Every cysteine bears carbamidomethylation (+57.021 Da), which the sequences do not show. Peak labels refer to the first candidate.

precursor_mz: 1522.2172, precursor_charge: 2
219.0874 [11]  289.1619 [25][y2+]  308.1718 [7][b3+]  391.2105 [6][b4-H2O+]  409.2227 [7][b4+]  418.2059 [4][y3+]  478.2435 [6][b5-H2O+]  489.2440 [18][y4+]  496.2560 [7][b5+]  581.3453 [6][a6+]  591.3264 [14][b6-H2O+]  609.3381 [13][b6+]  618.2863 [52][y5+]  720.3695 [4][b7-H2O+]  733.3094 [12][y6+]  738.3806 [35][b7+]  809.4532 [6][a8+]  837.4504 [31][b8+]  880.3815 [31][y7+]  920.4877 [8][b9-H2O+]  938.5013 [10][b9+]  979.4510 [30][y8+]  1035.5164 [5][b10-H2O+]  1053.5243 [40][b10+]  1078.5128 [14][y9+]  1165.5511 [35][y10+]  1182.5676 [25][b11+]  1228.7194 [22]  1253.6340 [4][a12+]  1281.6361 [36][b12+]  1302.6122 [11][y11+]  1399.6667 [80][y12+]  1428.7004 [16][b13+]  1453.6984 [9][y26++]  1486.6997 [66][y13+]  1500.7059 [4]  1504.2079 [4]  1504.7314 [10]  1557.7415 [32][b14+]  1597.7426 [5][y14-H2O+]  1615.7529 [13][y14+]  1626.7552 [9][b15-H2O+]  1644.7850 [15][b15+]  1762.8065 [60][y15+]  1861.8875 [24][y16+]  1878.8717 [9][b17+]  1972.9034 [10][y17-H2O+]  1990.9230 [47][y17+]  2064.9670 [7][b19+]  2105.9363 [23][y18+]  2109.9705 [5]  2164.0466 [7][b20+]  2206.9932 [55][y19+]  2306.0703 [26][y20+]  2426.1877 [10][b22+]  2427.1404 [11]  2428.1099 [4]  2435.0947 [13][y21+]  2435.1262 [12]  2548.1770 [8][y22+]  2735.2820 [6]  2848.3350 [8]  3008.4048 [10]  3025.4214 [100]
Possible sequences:
* HGLTSLEVTDEVFESPHSVVFDEAENR (0.99)
PTMs: none
Formula: C132H199N35O48
Theoretical neutral mass: 3042.4207 Da
Precursor mass error: -0.3 ppm
Backbone bonds with an ion: 24 of 26
Protein match: Ornithine carbamoyltransferase (argF, A0ABY3YWB8)
Residues whose order the peaks leave open: G2-L3, N26-R27

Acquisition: The sample comes from Streptomyces rimosus subsp. rimosus. The sample: material: cells. Proteolysis was carried out with trypsin. Recorded on Q Exactive HF. These are deconvoluted peaks, so an ion of higher charge, the precursor included, can appear at its 1+ m/z.